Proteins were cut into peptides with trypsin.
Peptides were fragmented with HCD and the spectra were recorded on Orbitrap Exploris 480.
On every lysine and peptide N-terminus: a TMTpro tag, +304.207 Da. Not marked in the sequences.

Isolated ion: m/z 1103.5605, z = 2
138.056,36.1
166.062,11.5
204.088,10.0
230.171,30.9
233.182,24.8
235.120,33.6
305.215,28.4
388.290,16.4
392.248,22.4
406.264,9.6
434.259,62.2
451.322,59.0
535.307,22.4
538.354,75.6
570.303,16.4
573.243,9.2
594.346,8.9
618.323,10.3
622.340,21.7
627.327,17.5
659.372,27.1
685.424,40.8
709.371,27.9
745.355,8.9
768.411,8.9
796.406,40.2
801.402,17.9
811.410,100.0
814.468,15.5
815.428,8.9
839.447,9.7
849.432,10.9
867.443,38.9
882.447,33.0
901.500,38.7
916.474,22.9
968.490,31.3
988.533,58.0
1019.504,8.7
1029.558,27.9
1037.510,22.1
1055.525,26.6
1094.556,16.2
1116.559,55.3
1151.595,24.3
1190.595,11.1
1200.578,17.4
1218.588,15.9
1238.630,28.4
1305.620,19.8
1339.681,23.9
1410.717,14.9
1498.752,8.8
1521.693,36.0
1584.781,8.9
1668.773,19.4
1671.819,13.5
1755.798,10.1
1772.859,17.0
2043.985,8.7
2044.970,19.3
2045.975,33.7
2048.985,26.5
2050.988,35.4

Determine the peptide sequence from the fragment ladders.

The precursor at m/z 1103.5605, charge 2+, has a neutral mass of 2205.106 Da.

Here is the y series, read from the C-terminus and starting from water plus a proton (19.018):
y1 451.322: +432.304 = K(+304.21)
y2 538.354: +87.032 = S
y3 685.424: +147.070 = F
y4 814.468: +129.044 = E
y5 901.500: +87.032 = S
y6 988.533: +87.033 = S
y7 1151.595: +163.062 = Y
y8 1238.630: +87.035 = S
y9 1339.681: +101.051 = T
y10 1410.717: +71.036 = A
y12 1584.781: +174.064 = possibly A + C, or S + S
y13 1671.819: +87.038 = S
y14 1772.859: +101.040 = T
Between the last y ion and the whole peptide (MH+): 433.25 = E with the terminal +304.21

Take a proton (1.007) as the start and read the b series from the N-terminus:
b1 434.259: +433.252 = E with the terminal +304.21
b2 535.307: +101.048 = T
b3 622.340: +87.033 = S
b4 709.371: +87.031 = S
b5 796.406: +87.035 = S
b6 867.443: +71.037 = A
b7 968.490: +101.047 = T
b8 1055.525: +87.035 = S
b9 1218.588: +163.063 = Y
b10 1305.620: +87.032 = S
b12 1521.693: +216.073 = possibly D + T, or E + S
b13 1668.773: +147.080 = F
b14 1755.798: +87.025 = S
Step from the final b ion to the whole peptide (MH+ - H2O): 432.31 = K(+304.21)

The sequence assigned to this spectrum is ETSSSATSYSSEFSK, and its computed mass is 2205.093 Da.

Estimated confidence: confident, 99%
Matched peaks: 305.215 [cleaved tag]; 406.264 [a1]; 434.259 [b1]; 451.322 [y1]; 535.307 [b2]; 538.354 [y2]; 594.346 [a3]; 622.340 [b3]; 685.424 [y3]; 709.371 [b4]; 768.411 [a5]; 796.406 [b5]; 814.468 [y4]; 839.447 [a6]; 849.432 [b6-H2O]; 867.443 [b6]; 901.500 [y5]; 968.490 [b7]; 988.533 [y6]; 1037.510 [b8-H2O]; 1055.525 [b8]; 1094.556 [parent-H2O^2]; 1151.595 [y7]; 1190.595 [a9]; 1200.578 [b9-H2O]; 1218.588 [b9]; 1238.630 [y8]; 1305.620 [b10]; 1339.681 [y9]; 1410.717 [y10]; 1521.693 [b12]; 1584.781 [y12]; 1668.773 [b13]; 1671.819 [y13]; 1755.798 [b14]; 1772.859 [y14]